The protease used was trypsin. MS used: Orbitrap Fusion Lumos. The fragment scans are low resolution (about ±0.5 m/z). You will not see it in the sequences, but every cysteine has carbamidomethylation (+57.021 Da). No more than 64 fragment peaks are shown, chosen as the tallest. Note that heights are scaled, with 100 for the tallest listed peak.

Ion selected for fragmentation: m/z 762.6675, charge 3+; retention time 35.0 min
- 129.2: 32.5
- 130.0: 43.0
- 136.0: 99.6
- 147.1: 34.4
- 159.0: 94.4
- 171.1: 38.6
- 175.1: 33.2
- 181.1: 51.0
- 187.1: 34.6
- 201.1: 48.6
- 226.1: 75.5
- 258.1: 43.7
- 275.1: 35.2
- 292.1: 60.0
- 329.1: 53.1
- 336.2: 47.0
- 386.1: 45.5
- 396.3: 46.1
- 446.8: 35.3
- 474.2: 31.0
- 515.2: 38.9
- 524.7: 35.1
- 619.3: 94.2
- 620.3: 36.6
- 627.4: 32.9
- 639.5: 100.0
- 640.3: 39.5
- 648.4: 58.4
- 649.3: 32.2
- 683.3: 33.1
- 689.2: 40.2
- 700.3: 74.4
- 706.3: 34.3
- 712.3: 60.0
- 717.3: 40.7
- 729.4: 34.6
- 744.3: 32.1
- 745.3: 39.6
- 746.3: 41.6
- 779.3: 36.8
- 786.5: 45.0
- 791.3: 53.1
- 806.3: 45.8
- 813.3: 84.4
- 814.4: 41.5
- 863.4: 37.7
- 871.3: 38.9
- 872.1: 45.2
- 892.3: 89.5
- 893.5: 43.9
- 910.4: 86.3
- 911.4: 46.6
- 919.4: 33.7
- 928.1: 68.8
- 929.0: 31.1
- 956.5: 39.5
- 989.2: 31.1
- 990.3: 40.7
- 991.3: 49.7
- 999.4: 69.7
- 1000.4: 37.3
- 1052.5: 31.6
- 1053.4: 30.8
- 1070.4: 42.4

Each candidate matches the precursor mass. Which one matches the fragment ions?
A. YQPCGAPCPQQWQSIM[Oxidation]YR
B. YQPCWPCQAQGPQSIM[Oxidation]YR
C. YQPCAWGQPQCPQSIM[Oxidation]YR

Which one? C, YQPCAWGQPQCPQSIM[Oxidation]YR. How many b and y ions does each candidate match? 4 for A, 4 for B and 11 for C.

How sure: very high
Matched peaks:
ion	m/z
imm. Y	136.0
imm. W	159.0
y1	175.1
b2	292.1
y10(2+)	648.4
b11(2+)	689.2
y11(2+)	712.3
b6	806.3
y6	813.3
y6 iso1	814.4
y7	910.4
y7 iso1	911.4
b8	991.3
y8	1070.4